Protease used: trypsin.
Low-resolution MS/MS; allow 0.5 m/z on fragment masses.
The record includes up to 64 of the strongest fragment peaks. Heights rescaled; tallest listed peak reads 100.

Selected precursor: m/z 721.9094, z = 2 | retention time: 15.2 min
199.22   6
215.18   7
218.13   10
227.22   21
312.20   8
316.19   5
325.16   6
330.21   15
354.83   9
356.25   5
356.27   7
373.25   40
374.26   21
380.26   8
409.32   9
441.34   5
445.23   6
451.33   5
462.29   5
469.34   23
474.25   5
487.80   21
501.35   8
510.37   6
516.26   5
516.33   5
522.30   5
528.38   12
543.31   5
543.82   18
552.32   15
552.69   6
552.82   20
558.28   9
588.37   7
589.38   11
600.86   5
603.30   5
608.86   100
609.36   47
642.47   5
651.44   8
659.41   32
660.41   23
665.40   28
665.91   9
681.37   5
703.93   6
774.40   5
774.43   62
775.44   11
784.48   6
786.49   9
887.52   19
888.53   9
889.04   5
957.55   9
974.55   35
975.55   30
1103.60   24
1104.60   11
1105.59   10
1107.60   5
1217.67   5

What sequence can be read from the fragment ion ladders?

The precursor's neutral mass is 1441.804 Da, given m/z 721.9094 and charge 2+.

From a start of water plus a proton (19.018), the y ions read from the C-terminal end:
y? 373.25: +354.23 = a gap that this step does not resolve
y? 501.35: +128.10 = K/Q
y? 588.37: +87.02 = S
y? 659.41: +71.04 = A
y? 774.43: +115.02 = D
y? 887.52: +113.09 = L/I
y? 974.55: +87.03 = S
y? 1103.60: +129.05 = E
Between the last y ion and the whole peptide (MH+): 339.21 = a gap that this step does not resolve

b ions, from the N-terminus, starting at a proton (1.007):
b2 227.22: +226.21 = a gap that may be E + P, or L/I + L/I (this step gives no order)
b4 469.34: +242.12 = a gap that may be E + L/I, or K/Q + N (this step gives no order)
b? 784.48: +315.14 = a gap that may be E + W (this step gives no order)

Across the two ladders, b 227.22 to the complement of y 1103.60: 113.00 = L/I

These singly charged ions give only part of the sequence: <gap 226.21>LESLDAS(K/Q)<gap 354.23>. Leu and Ile weigh the same, so both are written L.

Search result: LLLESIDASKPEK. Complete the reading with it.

- LL: calculated 226.168, observed 226.21
- PEK: calculated 354.190, observed 354.23
The peptide's calculated mass is 1441.803 Da.

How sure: confident
Explained peaks: {"a2+": 199.22, "b2+": 227.22, "a3+": 312.20, "y6++": 330.21, "y3-NH3+": 356.27, "y3+": 373.25, "a4+": 441.34, "b4-H2O+": 451.33, "b4+": 469.34, "y9++": 487.80, "y4+": 501.35, "a5+": 528.38, "y10-H2O++": 543.31, "y10++": 552.32, "y5+": 588.37, "y11++": 608.86, "y6-NH3+": 642.47, "b6-H2O+": 651.44, "y6+": 659.41, "y12++": 665.40, "y7+": 774.43, "y7+ M+1": 775.44, "b7+": 784.48, "y8+": 887.52, "y8+ M+1": 888.53, "y9-NH3+": 957.55, "y9+": 974.55, "y10+": 1103.60, "y10+ M+1": 1104.60}